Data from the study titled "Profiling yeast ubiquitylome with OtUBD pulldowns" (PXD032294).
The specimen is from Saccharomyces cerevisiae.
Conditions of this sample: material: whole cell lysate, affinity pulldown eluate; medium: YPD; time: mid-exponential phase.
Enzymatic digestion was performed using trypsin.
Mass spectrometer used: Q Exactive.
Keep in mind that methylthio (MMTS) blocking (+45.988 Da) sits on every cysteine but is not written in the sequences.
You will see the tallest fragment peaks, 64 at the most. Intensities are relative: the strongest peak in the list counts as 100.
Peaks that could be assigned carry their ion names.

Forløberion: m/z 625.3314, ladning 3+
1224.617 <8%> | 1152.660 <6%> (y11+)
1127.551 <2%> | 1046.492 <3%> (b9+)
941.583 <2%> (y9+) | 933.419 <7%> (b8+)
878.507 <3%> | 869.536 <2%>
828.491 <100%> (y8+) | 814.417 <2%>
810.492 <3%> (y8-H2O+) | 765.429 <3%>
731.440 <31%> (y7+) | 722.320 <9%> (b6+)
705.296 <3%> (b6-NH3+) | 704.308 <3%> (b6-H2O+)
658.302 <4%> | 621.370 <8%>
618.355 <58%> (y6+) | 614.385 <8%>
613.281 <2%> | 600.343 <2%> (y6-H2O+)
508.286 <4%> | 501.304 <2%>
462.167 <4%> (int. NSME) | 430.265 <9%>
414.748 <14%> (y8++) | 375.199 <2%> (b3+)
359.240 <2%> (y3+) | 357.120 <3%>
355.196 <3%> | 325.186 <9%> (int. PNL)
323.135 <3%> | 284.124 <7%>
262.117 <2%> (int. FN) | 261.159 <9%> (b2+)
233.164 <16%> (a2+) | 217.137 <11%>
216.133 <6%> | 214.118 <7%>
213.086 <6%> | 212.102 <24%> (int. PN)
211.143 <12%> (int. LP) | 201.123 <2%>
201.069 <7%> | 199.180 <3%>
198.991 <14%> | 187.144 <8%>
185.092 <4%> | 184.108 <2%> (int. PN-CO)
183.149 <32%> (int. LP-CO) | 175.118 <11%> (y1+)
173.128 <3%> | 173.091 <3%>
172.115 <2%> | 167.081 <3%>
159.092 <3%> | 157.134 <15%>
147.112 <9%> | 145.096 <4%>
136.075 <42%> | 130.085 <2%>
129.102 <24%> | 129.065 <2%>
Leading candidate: IFNSMEPNLPIGTTLAR (confidence 99%)
Modifications: none; Molecular formula: C83H136N22O25S; Backbone bonds with an ion: 9 of 16; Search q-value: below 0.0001; Source protein: U1 SNP1-associating protein 1 (USA1, Q03714); Residues: 149-165; Taxon: Saccharomyces cerevisiae; Precursor neutral mass: 1872.972 Da; Residues whose order the peaks leave open: I1-F2, S4-E6, P7-N8, G12-T14, L15-A16